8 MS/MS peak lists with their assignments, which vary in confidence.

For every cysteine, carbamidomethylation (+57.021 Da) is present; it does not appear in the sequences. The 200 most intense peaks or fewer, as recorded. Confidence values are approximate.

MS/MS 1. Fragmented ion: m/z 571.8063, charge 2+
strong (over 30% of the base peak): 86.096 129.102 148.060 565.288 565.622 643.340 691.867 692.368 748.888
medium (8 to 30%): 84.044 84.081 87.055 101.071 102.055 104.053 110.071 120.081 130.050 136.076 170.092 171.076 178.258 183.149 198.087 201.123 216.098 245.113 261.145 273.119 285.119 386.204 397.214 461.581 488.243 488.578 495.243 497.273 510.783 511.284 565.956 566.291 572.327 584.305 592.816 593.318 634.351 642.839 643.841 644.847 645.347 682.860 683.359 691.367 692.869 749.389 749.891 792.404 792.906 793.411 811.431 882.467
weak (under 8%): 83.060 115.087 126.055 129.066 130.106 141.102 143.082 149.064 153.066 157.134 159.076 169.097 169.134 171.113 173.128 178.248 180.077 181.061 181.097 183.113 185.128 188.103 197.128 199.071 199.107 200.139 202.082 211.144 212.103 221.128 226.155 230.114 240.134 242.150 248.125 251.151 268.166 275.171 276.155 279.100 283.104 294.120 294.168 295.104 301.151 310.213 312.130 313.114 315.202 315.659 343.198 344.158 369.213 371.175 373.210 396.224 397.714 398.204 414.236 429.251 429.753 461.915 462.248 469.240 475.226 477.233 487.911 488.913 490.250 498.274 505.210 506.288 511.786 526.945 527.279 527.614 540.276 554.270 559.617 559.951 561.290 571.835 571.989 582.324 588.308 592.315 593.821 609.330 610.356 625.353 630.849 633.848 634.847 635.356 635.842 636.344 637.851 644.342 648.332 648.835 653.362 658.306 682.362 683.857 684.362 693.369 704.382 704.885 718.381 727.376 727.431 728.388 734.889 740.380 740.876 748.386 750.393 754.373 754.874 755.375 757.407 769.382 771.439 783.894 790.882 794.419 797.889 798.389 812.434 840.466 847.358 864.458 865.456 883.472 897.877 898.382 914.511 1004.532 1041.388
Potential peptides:
- LSGQPVATGALE, near certain
Modifications: none; Calculated mass: 1141.5979 Da; Intensity explained: 19%; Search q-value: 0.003; Protein: Protein SON (SON, P18583)
Peak assignments:
m/z 84.044: E-H2O immonium
m/z 86.096: L/I immonium
m/z 101.071: Q immonium
m/z 102.055: E immonium
m/z 130.050: y1-H2O
m/z 148.060: y1
m/z 149.064: y1 isotope
m/z 173.128: a2
m/z 183.113: b2-H2O
m/z 201.123: b2
m/z 212.103: internal ATG-H2O
m/z 230.114: internal ATG
m/z 240.134: b3-H2O
m/z 242.150: internal GAL
m/z 261.145: y2
m/z 268.166: internal PVA
m/z 273.119: internal SGQ
m/z 301.151: internal ATGA
m/z 343.198: internal TGAL
m/z 369.213: internal PVAT
m/z 386.204: b4
m/z 396.224: internal QPVA
m/z 490.250: y5
m/z 497.273: internal PVATGA
m/z 498.274: internal PVATGA isotope
m/z 561.290: y6
m/z 582.324: b6
m/z 653.362: b7
m/z 757.407: y8
m/z 811.431: b9
m/z 812.434: b9 isotope
m/z 864.458: b10-H2O
m/z 865.456: b10-H2O isotope
m/z 882.467: b10
m/z 883.472: b10 isotope

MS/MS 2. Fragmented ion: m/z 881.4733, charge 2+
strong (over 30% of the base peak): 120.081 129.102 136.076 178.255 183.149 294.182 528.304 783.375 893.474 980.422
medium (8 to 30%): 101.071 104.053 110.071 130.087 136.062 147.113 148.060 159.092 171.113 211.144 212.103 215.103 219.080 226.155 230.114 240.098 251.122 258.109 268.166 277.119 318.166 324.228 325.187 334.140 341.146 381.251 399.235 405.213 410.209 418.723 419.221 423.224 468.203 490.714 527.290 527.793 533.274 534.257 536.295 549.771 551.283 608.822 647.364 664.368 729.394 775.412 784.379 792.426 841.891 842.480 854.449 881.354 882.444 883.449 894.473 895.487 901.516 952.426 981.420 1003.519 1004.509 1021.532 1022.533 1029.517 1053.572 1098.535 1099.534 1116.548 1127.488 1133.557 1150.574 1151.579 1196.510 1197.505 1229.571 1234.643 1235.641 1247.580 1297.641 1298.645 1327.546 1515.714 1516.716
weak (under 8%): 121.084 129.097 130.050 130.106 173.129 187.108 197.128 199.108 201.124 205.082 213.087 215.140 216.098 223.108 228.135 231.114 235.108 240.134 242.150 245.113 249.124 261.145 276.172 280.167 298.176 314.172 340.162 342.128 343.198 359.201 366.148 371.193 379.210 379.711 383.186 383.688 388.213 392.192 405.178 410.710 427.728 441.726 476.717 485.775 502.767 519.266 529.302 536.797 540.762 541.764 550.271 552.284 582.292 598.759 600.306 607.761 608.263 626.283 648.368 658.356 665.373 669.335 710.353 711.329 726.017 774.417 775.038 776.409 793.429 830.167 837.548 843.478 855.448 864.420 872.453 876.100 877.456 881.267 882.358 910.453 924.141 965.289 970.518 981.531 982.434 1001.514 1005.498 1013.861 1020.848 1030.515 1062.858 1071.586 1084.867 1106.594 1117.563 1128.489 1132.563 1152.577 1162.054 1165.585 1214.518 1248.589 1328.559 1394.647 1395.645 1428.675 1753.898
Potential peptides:
- (ac)-AGYKPVAIQTYPILGE, very likely
Modifications: acetylation on the N-terminus; Calculated mass: 1760.9349 Da; Intensity explained: 13%; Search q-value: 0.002; Protein: U3 small nucleolar RNA-associated protein 15 homolog (UTP15, Q8TED0)
Peak assignments:
m/z 101.071: Q immonium
m/z 130.050: y1-H2O
m/z 136.076: Y immonium
m/z 148.060: y1
m/z 205.082: y2
m/z 318.166: y3
m/z 334.140: b3
m/z 485.775: b9^2+
m/z 527.290: b10-H2O^2+
m/z 527.793: b10-H2O^2+ isotope
m/z 528.304: y5
m/z 529.302: y5 isotope
m/z 536.295: b10^2+
m/z 536.797: b10^2+ isotope
m/z 608.822: b11-H2O^2+
m/z 658.356: b6
m/z 729.394: b7
m/z 842.480: b8
m/z 843.478: b8 isotope
m/z 1053.572: b10-H2O
m/z 1071.586: b10
m/z 1234.643: b11
m/z 1235.641: b11 isotope

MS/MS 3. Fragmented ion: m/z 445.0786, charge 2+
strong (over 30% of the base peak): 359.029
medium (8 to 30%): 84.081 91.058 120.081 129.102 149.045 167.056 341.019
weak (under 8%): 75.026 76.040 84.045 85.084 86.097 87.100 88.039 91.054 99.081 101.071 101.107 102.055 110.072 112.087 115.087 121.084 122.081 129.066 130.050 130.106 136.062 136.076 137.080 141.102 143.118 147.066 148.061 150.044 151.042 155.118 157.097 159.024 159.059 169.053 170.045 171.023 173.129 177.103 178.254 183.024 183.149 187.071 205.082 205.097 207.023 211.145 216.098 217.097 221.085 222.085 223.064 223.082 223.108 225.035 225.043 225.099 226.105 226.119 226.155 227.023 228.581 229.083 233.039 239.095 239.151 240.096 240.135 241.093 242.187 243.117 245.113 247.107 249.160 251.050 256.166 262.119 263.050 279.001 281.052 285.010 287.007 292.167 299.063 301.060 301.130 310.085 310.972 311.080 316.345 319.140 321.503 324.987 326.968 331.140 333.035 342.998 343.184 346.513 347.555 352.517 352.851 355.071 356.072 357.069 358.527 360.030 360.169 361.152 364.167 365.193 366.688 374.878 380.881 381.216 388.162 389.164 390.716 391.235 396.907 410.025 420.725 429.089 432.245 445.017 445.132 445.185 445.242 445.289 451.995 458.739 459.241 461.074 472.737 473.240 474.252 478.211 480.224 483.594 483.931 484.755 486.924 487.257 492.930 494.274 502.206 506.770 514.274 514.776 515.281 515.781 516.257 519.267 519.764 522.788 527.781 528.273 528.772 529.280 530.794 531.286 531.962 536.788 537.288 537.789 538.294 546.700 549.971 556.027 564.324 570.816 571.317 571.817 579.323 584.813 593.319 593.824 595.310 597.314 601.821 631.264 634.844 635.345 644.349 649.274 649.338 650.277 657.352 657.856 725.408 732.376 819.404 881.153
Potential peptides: not identified

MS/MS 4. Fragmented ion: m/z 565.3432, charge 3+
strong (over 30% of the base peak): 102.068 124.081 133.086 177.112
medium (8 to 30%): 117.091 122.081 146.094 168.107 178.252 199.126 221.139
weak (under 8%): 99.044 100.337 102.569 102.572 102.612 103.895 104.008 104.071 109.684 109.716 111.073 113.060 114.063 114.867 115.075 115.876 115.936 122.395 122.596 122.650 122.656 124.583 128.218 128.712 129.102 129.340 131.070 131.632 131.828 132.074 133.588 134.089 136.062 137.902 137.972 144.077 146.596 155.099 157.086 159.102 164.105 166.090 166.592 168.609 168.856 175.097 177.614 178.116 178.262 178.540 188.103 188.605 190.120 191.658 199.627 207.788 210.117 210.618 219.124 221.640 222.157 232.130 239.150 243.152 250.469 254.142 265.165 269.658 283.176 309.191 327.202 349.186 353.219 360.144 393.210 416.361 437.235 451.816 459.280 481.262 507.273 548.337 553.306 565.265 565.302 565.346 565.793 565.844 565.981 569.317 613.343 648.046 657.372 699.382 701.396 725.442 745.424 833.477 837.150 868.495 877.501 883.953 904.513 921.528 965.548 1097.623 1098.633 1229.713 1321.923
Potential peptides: no confident match

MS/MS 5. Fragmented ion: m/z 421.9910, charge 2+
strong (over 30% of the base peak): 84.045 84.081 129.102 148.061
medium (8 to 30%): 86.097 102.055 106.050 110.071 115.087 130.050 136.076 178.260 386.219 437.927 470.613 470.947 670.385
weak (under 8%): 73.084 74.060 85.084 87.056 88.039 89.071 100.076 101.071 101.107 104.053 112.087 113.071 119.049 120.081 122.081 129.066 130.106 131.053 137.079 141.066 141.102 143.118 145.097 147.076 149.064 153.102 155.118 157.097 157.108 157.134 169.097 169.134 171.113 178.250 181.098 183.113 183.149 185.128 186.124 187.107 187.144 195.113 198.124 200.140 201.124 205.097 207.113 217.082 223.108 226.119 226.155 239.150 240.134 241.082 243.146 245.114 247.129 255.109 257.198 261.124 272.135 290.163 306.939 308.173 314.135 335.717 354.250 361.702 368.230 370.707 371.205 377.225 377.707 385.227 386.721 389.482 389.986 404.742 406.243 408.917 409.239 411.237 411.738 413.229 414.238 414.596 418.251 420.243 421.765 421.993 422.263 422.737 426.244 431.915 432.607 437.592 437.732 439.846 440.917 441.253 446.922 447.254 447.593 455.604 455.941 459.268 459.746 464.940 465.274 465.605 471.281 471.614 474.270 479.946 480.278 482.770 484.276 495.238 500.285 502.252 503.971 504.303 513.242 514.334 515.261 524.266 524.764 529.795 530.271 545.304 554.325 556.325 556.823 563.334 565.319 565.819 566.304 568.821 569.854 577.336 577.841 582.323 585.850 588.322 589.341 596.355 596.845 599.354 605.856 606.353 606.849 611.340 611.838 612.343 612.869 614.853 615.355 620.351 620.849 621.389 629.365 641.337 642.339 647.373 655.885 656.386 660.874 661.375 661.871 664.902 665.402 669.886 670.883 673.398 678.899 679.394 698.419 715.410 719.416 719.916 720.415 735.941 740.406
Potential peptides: unknown

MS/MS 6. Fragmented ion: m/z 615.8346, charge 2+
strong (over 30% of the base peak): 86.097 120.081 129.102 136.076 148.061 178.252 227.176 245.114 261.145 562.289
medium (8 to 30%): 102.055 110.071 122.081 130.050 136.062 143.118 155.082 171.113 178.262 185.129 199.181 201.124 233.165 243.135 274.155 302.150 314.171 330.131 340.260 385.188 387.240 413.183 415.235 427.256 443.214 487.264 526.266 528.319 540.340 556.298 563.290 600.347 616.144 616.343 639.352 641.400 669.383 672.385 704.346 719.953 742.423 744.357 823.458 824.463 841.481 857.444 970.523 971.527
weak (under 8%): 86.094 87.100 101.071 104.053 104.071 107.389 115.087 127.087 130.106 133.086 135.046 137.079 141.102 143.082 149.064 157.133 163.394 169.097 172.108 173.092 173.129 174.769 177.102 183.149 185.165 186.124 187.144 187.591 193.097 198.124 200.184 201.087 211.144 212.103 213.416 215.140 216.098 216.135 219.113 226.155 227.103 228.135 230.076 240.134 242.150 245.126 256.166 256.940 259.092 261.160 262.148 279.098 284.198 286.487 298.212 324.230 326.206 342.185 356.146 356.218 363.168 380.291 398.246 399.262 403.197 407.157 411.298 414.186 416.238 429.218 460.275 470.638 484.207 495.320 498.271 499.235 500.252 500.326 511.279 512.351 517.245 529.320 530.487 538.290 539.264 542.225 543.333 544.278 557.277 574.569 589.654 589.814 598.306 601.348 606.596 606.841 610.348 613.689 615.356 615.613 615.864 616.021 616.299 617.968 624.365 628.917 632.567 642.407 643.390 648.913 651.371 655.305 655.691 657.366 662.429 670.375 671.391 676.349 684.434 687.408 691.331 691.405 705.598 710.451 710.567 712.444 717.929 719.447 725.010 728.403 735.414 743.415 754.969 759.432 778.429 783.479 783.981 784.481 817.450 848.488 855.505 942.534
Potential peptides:
- LLLAEEPGFLE, near certain
Modifications: none; Calculated mass: 1229.6544 Da; Intensity explained: 40%; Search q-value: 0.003; Protein: WD repeat-containing protein 46 (WDR46, O15213)
Peak assignments:
m/z 86.097: L/I immonium
m/z 87.100: L/I immonium isotope
m/z 102.055: E immonium
m/z 120.081: F immonium
m/z 130.050: y1-H2O
m/z 148.061: y1
m/z 149.064: y1 isotope
m/z 199.181: a2
m/z 200.184: a2 isotope
m/z 227.176: b2
m/z 243.135: y2-H2O
m/z 261.145: y2
m/z 262.148: y2 isotope
m/z 298.212: internal LLA
m/z 302.150: internal PGF
m/z 314.171: internal LAE
m/z 330.131: internal AEE
m/z 340.260: b3
m/z 356.146: internal EEP
m/z 411.298: b4
m/z 415.235: internal PGFL
m/z 416.238: internal PGFL isotope
m/z 427.256: internal LLAE
m/z 443.214: internal LAEE
m/z 540.340: b5
m/z 544.278: y5-H2O
m/z 562.289: y5
m/z 563.290: y5 isotope
m/z 651.371: b6-H2O
m/z 669.383: b6
m/z 691.331: y6
m/z 823.458: b8
m/z 824.463: b8 isotope
m/z 942.534: a9
m/z 970.523: b9
m/z 971.527: b9 isotope

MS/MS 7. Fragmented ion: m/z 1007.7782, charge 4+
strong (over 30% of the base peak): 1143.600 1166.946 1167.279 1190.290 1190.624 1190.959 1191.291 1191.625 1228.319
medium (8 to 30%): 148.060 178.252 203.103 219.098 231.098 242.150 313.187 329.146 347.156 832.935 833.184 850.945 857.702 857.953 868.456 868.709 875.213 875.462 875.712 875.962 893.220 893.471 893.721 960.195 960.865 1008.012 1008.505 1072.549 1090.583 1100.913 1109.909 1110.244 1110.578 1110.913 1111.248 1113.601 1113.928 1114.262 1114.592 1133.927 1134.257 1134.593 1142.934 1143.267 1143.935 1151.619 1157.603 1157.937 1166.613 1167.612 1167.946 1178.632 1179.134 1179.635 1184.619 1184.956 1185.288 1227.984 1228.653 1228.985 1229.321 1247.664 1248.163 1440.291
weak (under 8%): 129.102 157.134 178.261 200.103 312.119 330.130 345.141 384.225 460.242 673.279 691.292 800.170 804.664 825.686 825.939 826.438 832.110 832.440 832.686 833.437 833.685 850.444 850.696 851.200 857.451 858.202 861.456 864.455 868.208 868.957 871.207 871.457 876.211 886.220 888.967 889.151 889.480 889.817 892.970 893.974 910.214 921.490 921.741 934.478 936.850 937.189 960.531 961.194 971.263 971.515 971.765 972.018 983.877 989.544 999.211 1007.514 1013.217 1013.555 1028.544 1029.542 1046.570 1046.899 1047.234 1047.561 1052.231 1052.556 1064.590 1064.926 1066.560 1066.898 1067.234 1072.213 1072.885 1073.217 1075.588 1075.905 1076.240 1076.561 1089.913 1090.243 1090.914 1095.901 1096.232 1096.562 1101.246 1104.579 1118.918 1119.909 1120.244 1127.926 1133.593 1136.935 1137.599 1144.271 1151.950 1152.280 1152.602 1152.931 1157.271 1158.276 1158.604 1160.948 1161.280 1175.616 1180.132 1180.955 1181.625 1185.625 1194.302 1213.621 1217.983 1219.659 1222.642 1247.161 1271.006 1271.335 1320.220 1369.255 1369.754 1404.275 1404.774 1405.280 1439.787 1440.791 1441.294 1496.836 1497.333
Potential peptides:
- TENSTSAPAAKPKRAKASKKSTDHPKYSDMIVAAIQAE, very likely
Modifications: none; Calculated mass: 4027.0797 Da; Intensity explained: 46%; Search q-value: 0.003; Protein: Histone H1.0 (H1-0, P07305)
Peak assignments:
m/z 148.060: y1
m/z 203.103: a2
m/z 219.098: y2
m/z 231.098: b2
m/z 242.150: internal VAA
m/z 313.187: internal AIQ
m/z 329.146: y3-H2O
m/z 330.130: y3-NH3
m/z 345.141: b3
m/z 347.156: y3
m/z 384.225: internal AAIQ
m/z 460.242: y4
m/z 673.279: b7-H2O
m/z 691.292: b7
m/z 921.741: y35^4+
m/z 1072.213: b30^3+
m/z 1072.549: b30^3+ isotope
m/z 1072.885: b30^3+ 2nd isotope
m/z 1073.217: b30^3+ 3rd isotope
m/z 1109.909: b31^3+
m/z 1110.244: b31^3+ isotope
m/z 1110.578: b31^3+ 2nd isotope
m/z 1110.913: b31^3+ 3rd isotope
m/z 1142.934: b32^3+
m/z 1143.267: b32^3+ isotope
m/z 1143.600: b32^3+ 2nd isotope
m/z 1143.935: b32^3+ 3rd isotope
m/z 1166.613: b33^3+
m/z 1166.946: b33^3+ isotope
m/z 1167.279: b33^3+ 2nd isotope
m/z 1167.612: b33^3+ 3rd isotope
m/z 1178.632: b23^2+
m/z 1179.134: b23^2+ isotope
m/z 1179.635: b23^2+ 2nd isotope
m/z 1180.132: b23^2+ 3rd isotope
m/z 1190.290: b34^3+
m/z 1190.624: b34^3+ isotope
m/z 1190.959: b34^3+ 2nd isotope
m/z 1191.291: b34^3+ 3rd isotope
m/z 1227.984: b35^3+
m/z 1228.319: b35^3+ isotope
m/z 1228.653: b35^3+ 2nd isotope
m/z 1228.985: b35^3+ 3rd isotope
m/z 1247.161: b24^2+
m/z 1247.664: b24^2+ isotope
m/z 1248.163: b24^2+ 2nd isotope

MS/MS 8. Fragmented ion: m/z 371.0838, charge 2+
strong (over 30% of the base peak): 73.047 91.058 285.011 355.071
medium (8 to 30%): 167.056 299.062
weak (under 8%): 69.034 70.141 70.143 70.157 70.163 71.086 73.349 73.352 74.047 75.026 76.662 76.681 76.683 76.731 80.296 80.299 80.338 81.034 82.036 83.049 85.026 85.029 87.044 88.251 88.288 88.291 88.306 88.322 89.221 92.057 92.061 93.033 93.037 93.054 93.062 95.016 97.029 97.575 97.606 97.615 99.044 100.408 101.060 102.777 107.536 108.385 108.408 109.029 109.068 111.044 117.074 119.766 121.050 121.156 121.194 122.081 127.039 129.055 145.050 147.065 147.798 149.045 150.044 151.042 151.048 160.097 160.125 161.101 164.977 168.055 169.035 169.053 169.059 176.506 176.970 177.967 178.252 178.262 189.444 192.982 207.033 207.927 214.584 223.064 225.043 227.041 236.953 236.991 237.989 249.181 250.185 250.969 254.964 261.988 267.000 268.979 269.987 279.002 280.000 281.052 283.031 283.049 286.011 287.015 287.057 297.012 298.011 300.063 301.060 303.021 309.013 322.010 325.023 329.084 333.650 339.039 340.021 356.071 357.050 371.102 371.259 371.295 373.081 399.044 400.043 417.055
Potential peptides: none found

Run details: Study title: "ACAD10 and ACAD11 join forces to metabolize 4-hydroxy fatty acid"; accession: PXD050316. Sample species: Homo sapiens. The study examines how ACAD10 and ACAD11 metabolize 4-hydroxy fatty acids and how ACAD10 is internally cleaved during maturation. This dataset contains proteomic analysis of HA-tagged ACAD10 pulled down from HepG2 cells, used to map the internal cleavage site of ACAD10 by searching with trypsin or GluC (semi-specific) digestion settings. Experimental condition: material: cell lysate affinity pull-down; extract: anti-HA pull-down. For digestion, Glu-C was used. Acquired on Orbitrap Fusion Lumos with HCD.